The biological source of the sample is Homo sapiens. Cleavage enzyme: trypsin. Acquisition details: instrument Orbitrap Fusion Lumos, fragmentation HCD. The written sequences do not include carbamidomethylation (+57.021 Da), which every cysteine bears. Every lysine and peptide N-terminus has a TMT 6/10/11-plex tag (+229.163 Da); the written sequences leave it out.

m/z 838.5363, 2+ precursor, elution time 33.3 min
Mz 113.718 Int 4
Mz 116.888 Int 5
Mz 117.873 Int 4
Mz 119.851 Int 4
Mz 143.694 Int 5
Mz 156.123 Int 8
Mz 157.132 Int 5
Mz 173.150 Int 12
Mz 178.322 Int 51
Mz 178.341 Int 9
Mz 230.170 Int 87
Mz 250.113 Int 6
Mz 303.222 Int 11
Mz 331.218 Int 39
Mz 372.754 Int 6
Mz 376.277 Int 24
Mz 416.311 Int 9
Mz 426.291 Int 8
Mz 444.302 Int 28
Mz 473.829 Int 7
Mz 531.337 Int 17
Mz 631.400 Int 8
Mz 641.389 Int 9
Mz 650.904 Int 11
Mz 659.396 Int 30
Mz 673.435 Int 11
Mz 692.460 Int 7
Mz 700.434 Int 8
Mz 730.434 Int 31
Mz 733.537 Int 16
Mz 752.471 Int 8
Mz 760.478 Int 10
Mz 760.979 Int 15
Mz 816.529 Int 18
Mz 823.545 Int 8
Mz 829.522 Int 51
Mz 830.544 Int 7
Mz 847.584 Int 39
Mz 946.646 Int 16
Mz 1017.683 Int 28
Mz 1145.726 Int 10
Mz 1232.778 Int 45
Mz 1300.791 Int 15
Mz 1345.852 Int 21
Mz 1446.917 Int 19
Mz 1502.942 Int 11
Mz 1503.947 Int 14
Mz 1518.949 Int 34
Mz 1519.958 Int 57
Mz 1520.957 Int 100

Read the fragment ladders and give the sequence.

With m/z 838.5363 and charge 2+, the precursor has a neutral mass of 1675.058 Da.

y series, read from the C-terminus, starting from water plus a proton (19.018):
y1 376.277: +357.259 = K(+229.16)
y2 733.537: +357.260 = K(+229.16)
y3 847.584: +114.047 = N
y4 946.646: +99.062 = V
y5 1017.683: +71.037 = A
y6 1145.726: +128.043 = Q
y7 1232.778: +87.052 = S
y8 1345.852: +113.074 = L/I
Gap between the last y ion and the whole peptide (MH+): 330.21 = T with the terminal +229.16

Take a proton (1.007) as the start and read the b series from the N-terminus:
b1 331.218: +330.211 = T with the terminal +229.16
b2 444.302: +113.084 = L/I
b3 531.337: +87.035 = S
b4 659.396: +128.059 = Q
b5 730.434: +71.038 = A
b? 1300.791: +570.357 = unidentified residues
The last b ion falls 357.26 short of MH+ minus water, which corresponds to K(+229.16)

Calculated mass 1675.060 Da; matched peptide TISQAVNKK. Telling L from I takes more than these masses.

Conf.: almost certain
Peak assignments: 230.17: tag ion, 303.22: a1, 331.22: b1, 376.28: y1, 416.31: a2, 426.29: b2-H2O, 444.30: b2, 473.83: y4++, 531.34: b3, 631.40: a4, 641.39: b4-H2O, 650.90: b8++, 659.40: b4, 673.44: y8++, 730.43: b5, 733.54: y2, 829.52: prec-H2O++, 830.54: y3-NH3, 847.58: y3, 946.65: y4, 1017.68: y5, 1145.73: y6, 1232.78: y7, 1300.79: b8, 1345.85: y8